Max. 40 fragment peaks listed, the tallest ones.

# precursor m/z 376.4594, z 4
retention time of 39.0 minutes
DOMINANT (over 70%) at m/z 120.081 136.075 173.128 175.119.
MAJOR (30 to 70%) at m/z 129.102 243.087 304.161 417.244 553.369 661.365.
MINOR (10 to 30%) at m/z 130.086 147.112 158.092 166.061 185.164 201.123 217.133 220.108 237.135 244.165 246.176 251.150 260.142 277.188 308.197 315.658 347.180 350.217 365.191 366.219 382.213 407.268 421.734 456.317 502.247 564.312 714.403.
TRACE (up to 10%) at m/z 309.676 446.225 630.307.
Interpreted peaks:
m/z 175.12: y1
m/z 304.16: y2
m/z 417.24: y3
m/z 564.31: y4
m/z 661.37: y5
m/z 350.22: b3
m/z 714.40: b6
m/z 421.73: b7^2
m/z 158.09: y1-17
m/z 185.16: a2
m/z 365.19: int(HIN)
m/z 502.25: int(HINH)
m/z 120.08: F immonium
Suggested sequence: IVHINHQPFLER, 99%
Error: -4.6 ppm | Matched intensity: 40% | Bond coverage: 7 of 11 | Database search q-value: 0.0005 | Cleavage: one end was not made by the enzyme

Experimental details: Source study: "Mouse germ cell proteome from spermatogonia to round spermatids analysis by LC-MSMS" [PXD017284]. Sample: Mus musculus. The sample: material: male germ cells; fraction: fraction 4. Cleavage enzyme: trypsin. Setup: Q Exactive HF, HCD.